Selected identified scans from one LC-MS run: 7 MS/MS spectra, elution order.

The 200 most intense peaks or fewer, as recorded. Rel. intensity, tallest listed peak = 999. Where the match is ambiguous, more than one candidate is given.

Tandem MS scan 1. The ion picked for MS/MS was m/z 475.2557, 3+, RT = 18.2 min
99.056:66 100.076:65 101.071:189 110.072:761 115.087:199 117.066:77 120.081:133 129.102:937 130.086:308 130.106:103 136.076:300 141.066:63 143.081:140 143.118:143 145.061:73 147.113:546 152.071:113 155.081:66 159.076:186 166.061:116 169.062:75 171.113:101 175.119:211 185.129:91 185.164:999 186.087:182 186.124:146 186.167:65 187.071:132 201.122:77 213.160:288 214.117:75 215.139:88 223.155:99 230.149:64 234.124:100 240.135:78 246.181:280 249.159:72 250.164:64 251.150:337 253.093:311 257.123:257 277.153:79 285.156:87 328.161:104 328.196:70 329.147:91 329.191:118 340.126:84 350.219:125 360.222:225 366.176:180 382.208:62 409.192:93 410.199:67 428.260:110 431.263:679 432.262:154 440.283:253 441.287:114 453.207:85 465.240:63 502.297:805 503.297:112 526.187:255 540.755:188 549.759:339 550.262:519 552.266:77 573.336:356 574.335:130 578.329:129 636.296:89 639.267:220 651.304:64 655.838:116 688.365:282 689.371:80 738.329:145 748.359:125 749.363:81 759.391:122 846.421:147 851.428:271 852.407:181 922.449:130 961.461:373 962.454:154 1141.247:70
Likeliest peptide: IVIHDSADAAANVK
Certainty: 0.99
Calculated monoisotopic mass: 1422.7467 Da
Error: -1.0 ppm
Source protein: Uncharacterized protein (HMP0721_1535, E6MHQ0)
Protein positions: 129-142
Observed mass: 1422.745 Da
Residues the ladder does not order: none
Peaks accounted for: 110.07 imm H | 115.09 int. AA-CO | 129.10 y1-H2O | 130.09 y1-NH3 | 130.11 y1-H2O M+1 | 141.07 int. SA-H2O | 143.08 int. AA | 147.11 y1 | 159.08 int. SA | 185.16 a2 | 186.09 int. AN | 186.12 int. NV-CO | 186.17 a2 M+1 | 187.07 int. AD | 213.16 b2 | 214.12 int. NV | 223.16 int. IH-CO | 246.18 y2 | 251.15 int. IH | 253.09 int. HD | 257.12 int. AAN | 285.16 int. ANV | 328.16 int. AAAN | 329.15 int. ADAA | 340.13 int. HDS | 350.22 int. VIH | 360.22 y3 | 366.18 int. IHD | 431.26 y4 | 432.26 y4 M+1 | 453.21 int. IHDS | 502.30 y5 | 503.30 y5 M+1 | 540.76 y11-H2O^2 | 549.76 y11^2 | 573.34 y6 | 574.34 y6 M+1 | 578.33 b5 | 655.84 y13^2 | 688.37 y7 | 689.37 y7 M+1 | 759.39 y8 | 846.42 y9 | 851.43 b8 | 922.45 b9 | 961.46 y10

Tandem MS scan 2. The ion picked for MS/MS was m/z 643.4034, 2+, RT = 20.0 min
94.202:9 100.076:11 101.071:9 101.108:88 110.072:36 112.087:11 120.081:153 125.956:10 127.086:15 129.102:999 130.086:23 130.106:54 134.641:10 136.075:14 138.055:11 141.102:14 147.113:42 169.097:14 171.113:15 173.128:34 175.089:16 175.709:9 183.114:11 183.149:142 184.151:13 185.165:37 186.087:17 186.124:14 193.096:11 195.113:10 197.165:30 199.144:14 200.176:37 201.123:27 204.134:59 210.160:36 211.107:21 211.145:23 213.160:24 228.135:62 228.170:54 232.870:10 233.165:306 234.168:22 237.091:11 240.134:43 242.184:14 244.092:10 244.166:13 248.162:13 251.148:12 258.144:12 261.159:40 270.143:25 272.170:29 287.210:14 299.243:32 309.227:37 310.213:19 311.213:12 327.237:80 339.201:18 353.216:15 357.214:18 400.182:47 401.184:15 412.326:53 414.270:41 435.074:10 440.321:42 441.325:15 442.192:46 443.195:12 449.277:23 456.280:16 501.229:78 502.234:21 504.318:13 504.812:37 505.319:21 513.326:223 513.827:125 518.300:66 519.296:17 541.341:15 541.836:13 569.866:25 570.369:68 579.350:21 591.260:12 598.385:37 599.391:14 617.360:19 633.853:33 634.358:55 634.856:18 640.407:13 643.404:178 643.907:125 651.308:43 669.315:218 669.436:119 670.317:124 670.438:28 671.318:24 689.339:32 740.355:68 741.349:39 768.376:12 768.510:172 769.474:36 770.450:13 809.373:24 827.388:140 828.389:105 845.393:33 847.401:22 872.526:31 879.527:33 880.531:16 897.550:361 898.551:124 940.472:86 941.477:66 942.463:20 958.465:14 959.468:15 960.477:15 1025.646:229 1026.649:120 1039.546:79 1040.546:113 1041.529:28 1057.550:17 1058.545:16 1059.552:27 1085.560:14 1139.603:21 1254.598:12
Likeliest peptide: FIKEVVRPIGK
Certainty: 0.99
Calculated monoisotopic mass: 1284.7918 Da
Error: +0.4 ppm
Source protein: Pyruvate:ferredoxin oxidoreductase (nifJ, E6MEU9)
Protein positions: 643-653
Observed mass: 1284.792 Da
Residues the ladder does not order: P8-I9
Peaks accounted for: 101.11 imm K | 112.09 imm R-NH3 | 120.08 imm F | 129.10 y1-H2O | 130.09 y1-NH3 | 130.11 y1-H2O M+1 | 147.11 y1 | 186.12 y2-H2O | 204.13 y2 | 233.17 a2 | 234.17 a2 M+1 | 261.16 b2 | 339.20 int. KEV-H2O | 357.21 int. KEV | 414.27 y4 | 449.28 y8^2 | 456.28 int. KEVV | 504.32 y9-H2O^2 | 504.81 y9-NH3^2 | 505.32 y9-NH3^2 M+1 | 513.33 y9^2 | 513.83 y9^2 M+1 | 518.30 b4 | 569.87 y10^2 | 570.37 y5 | 617.36 b5 | 643.40 prec^2 | 643.91 prec^2 M+1 | 669.44 y6 | 670.44 y6 M+1 | 768.51 y7 | 872.53 b7 | 879.53 y8-H2O | 880.53 y8-H2O M+1 | 897.55 y8 | 898.55 y8 M+1 | 1025.65 y9 | 1026.65 y9 M+1

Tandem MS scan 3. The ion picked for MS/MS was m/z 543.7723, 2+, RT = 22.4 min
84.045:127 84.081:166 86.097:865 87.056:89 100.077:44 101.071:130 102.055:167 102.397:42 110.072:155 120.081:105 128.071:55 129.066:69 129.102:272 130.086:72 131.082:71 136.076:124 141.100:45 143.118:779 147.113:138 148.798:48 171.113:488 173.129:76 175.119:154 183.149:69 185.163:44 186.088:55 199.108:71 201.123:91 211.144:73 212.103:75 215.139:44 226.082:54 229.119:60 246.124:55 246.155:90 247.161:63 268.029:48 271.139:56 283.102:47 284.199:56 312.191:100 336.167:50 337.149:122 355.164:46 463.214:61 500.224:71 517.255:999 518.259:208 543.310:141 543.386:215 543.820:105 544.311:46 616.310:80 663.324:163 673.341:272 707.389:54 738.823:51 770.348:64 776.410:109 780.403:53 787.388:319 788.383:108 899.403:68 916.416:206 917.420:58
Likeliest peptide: GLENGVPNMR
Certainty: 0.99
Calculated monoisotopic mass: 1085.5288 Da
Error: +1.2 ppm
Source protein: FAD dependent oxidoreductase (HMP0721_2298, E6MJW3)
Protein positions: 128-137
Observed mass: 1085.530 Da
Residues the ladder does not order: G1-L2, G5-V6, P7-M9
Peaks accounted for: 84.05 imm E-H2O | 86.10 imm L/I | 87.06 imm N | 102.06 imm E | 143.12 a2 | 171.11 b2 | 175.12 y1 | 212.10 int. PN | 271.14 int. NGV | 500.22 y4-NH3 | 517.26 y4 | 518.26 y4 M+1 | 673.34 y6 | 787.39 y7 | 899.40 y8-NH3

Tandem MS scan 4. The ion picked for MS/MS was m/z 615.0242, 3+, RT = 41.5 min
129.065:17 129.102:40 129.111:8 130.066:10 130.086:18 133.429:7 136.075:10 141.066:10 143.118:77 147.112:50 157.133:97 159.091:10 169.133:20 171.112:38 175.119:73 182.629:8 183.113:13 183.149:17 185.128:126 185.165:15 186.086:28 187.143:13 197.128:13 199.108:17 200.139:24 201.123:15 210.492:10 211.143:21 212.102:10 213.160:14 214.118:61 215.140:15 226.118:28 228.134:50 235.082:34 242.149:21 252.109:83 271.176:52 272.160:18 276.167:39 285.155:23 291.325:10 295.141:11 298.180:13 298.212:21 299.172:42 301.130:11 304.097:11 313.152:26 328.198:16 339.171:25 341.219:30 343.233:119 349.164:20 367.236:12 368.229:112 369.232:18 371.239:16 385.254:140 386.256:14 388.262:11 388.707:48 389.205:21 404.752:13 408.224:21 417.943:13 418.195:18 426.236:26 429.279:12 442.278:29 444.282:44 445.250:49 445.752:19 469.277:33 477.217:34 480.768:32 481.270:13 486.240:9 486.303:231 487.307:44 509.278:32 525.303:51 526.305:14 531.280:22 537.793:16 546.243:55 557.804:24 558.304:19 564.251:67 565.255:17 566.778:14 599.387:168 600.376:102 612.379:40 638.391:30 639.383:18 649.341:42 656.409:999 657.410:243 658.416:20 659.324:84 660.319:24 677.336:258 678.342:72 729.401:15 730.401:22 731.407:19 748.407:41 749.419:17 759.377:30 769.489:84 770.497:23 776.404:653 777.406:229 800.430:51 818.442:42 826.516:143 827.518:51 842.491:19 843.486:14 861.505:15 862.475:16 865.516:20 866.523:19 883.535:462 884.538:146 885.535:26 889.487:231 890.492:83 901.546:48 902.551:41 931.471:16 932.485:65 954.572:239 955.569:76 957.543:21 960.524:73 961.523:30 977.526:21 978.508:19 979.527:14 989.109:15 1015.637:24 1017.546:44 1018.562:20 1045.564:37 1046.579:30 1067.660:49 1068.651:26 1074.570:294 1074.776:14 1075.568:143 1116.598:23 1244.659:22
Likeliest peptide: NHPQSLVIAGGIGITPIR
Certainty: 0.99
Calculated monoisotopic mass: 1842.0476 Da
Error: +1.7 ppm
Source protein: Oxidoreductase NAD-binding domain protein (HMP0721_1770, E6MID5)
Protein positions: 108-125
Observed mass: 1842.051 Da
Residues the ladder does not order: N1-H2, P16-I17
Peaks accounted for: 129.07 int. AG | 143.12 int. GI-CO | 157.13 int. IA-CO | 171.11 int. GI | 175.12 y1 | 183.11 int. SL-H2O | 183.15 int. PI-CO | 185.13 int. IA | 185.17 int. LV-CO | 186.09 int. AGG | 187.14 int. IT-CO | 197.13 int. IT-H2O | 199.11 int. TP | 201.12 int. SL | 211.14 int. PI | 213.16 int. LV | 215.14 int. IT | 226.12 int. PQ | 228.13 int. GGI | 235.08 b2-NH3 | 242.15 int. IAG | 252.11 b2 | 271.18 y2-NH3 | 272.16 int. GIT | 285.16 int. GGIG | 295.14 int. PQS-H2O | 299.17 int. IAGG | 313.15 int. PQS | 339.17 b6^2 | 341.22 int. VIAG | 349.16 b3 | 368.23 y3-NH3 | 369.23 y3-NH3 M+1 | 385.25 y3 | 386.26 y3 M+1 | 388.71 b7^2 | 389.21 b7^2 M+1 | 404.75 y8-H2O^2 | 426.24 int. PQSL | 442.28 y9^2 | 445.25 b8^2 | 445.75 b8^2 M+1 | 469.28 y4-NH3 | 477.22 b4 | 480.77 b9^2 | 481.27 b9^2 M+1 | 486.30 y4 | 487.31 y4 M+1 | 509.28 b10^2 | 525.30 int. PQSLV | 526.31 int. PQSLV M+1 | 537.79 b11^2 | 546.24 b5-H2O | 564.25 b5 | 565.26 b5 M+1 | 599.39 y5 | 638.39 y6-H2O | 639.38 y6-NH3 | 649.34 a6 | 656.41 y6 | 657.41 y6 M+1 | 658.42 y6 M+2 | 659.32 b6-H2O | 660.32 b6-NH3 | 677.34 b6 | 678.34 b6 M+1 | 748.41 a7 | 759.38 b7-NH3 | 769.49 y7 | 770.50 y7 M+1 | 776.40 b7 | 777.41 b7 M+1 | 826.52 y8 | 827.52 y8 M+1 | 865.52 y9-H2O | 866.52 y9-H2O M+1 | 883.54 y9 | 884.54 y9 M+1 | 885.54 y9 M+2 | 889.49 b8 | 890.49 b8 M+1 | 954.57 y10 | 955.57 y10 M+1 | 960.52 b9 | 961.52 b9 M+1 | 1017.55 b10 | 1046.58 a11 | 1067.66 y11 | 1074.57 b11 | 1075.57 b11 M+1 | 1244.66 b13

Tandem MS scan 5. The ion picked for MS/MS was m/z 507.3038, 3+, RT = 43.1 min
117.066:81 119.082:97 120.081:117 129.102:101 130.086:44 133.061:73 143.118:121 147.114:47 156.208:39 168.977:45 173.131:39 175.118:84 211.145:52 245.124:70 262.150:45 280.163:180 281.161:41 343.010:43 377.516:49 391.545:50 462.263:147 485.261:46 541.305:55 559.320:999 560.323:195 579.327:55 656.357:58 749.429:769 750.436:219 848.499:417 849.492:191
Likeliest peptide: GIRPPIDVLPSLSR
Certainty: 0.90
Calculated monoisotopic mass: 1518.8882 Da
Error: +0.9 ppm
Source protein: V-type ATP synthase beta chain (atpB, E6MFQ1)
Protein positions: 337-350
Observed mass: 1518.890 Da
Residues the ladder does not order: G1-D7, S11-L12
Peaks accounted for: 143.12 a2 | 175.12 y1 | 211.15 int. PI | 245.12 y2-NH3 | 262.15 y2 | 280.16 y5^2 | 462.26 y4 | 541.31 y5-H2O | 559.32 y5 | 560.32 y5 M+1 | 749.43 b7 | 750.44 b7 M+1 | 848.50 b8

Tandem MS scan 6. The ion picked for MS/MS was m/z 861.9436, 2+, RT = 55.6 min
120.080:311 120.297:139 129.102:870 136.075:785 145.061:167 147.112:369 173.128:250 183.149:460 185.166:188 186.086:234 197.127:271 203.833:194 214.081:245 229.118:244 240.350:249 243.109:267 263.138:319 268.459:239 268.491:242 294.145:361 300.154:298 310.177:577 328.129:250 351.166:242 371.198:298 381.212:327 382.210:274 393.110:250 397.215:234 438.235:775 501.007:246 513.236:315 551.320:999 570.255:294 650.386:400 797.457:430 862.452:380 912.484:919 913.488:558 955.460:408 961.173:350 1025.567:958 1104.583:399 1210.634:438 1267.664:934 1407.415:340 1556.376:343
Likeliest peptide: [Gln->pyro-Glu]-QISGSGGQLDFVLGAYK
Certainty: 0.99
Calculated monoisotopic mass: 1721.8625 Da
Error: +5.9 ppm
Source protein: Butyryl-CoA:acetate CoA-transferase (HMP0721_2252, E6MJR7)
Protein positions: 336-352
Observed mass: 1721.873 Da
Residues the ladder does not order: Q1-S5
Peaks accounted for: 120.08 imm F | 129.10 y1-H2O | 136.08 imm Y | 145.06 int. SG | 147.11 y1 | 186.09 int. GQ | 197.13 a2 | 229.12 int. LD | 243.11 int. GGQ | 294.15 b3-H2O | 310.18 y2 | 351.17 b4-H2O | 381.21 y3 | 438.24 y4 | 513.24 b6 | 551.32 y5 | 570.26 b7 | 650.39 y6 | 797.46 y7 | 912.48 y8 | 913.49 y8 M+1 | 1025.57 y9 | 1210.63 y11 | 1267.66 y12

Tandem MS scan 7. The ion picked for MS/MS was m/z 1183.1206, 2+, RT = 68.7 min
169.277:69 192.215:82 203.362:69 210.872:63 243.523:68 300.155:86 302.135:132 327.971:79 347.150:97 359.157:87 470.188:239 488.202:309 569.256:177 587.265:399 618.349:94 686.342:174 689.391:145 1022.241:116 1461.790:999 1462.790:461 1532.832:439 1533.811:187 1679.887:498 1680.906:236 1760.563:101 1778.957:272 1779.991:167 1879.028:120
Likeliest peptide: DATAEVVFAPTFVNLTAAVEATK
Certainty: 0.90
Calculated monoisotopic mass: 2364.2213 Da
Error: +2.3 ppm
Source protein: Triosephosphate isomerase (tpiA, E6MEK9)
Protein positions: 33-55
Observed mass: 2364.227 Da
Residues the ladder does not order: D1-A4, P10-T16, A18-K23
Peaks accounted for: 300.16 int. AEV | 302.14 int. TAE | 359.16 b4 | 470.19 b5-H2O | 488.20 b5 | 569.26 b6-H2O | 587.27 b6 | 618.35 y6 | 686.34 b7 | 689.39 y7 | 1461.79 y14 | 1462.79 y14 M+1 | 1532.83 y15 | 1679.89 y16 | 1778.96 y17

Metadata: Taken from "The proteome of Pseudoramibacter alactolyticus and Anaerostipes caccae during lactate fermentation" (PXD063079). Species listed for the study: Anaerostipes caccae and Pseudoramibacter alactolyticus. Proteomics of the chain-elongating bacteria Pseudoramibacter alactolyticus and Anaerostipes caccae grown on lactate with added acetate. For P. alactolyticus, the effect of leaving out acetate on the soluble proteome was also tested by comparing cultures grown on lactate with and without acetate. Sample conditions: material: cells; time: mid-exponential phase. The protein sample was treated with trypsin for digestion. Measured on Q Exactive (HCD).